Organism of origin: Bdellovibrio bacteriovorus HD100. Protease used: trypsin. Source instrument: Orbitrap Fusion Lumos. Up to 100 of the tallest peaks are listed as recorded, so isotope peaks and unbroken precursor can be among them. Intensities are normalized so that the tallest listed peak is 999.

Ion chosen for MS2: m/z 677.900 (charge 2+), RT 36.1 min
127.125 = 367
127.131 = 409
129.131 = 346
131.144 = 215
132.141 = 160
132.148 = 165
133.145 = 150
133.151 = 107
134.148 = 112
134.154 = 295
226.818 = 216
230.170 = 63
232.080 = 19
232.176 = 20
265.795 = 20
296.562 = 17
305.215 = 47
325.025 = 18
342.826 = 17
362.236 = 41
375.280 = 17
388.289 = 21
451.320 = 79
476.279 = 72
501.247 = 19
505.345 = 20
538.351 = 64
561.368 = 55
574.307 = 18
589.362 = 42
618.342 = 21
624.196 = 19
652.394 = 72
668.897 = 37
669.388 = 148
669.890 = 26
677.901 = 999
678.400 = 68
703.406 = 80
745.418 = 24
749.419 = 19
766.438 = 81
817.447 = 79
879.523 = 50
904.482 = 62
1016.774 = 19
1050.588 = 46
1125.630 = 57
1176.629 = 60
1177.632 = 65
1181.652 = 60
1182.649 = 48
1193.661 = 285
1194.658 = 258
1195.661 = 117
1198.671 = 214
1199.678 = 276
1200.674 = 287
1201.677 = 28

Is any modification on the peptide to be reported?
Yes. On the peptide: a TMTpro tag on the N-terminus and a TMTpro tag on K7.

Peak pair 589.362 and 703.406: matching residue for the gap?
The distance between the peaks is 114.044, which fits the residue mass of asparagine (N), 114.043.

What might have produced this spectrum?
[TMTpro]-GNLNNSK[TMTpro]
Estimated confidence: 99%

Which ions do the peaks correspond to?
parent²⁺	677.901
reporter ion	127.131
reporter ion	127.125
reporter ion	129.131
reporter ion	134.154
reporter ion	131.144
reporter ion	132.148
reporter ion	132.141
reporter ion	133.145
parent-NH3²⁺	669.388
reporter ion	134.148
reporter ion	133.151
y4	766.438
b4	703.406
b5	817.447
y1	451.320
b2	476.279
y3	652.394
parent²⁺ isotope	678.400
y2	538.351
b6	904.482
a3	561.368
y5	879.523
whole tag	305.215
b3	589.362
b1	362.236
parent-H2O²⁺	668.897
parent-NH3²⁺ isotope	669.890
y4-NH3	749.419

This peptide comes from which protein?
Uncharacterized protein (Bd1473, Q6MMZ6), residues 37 to 43.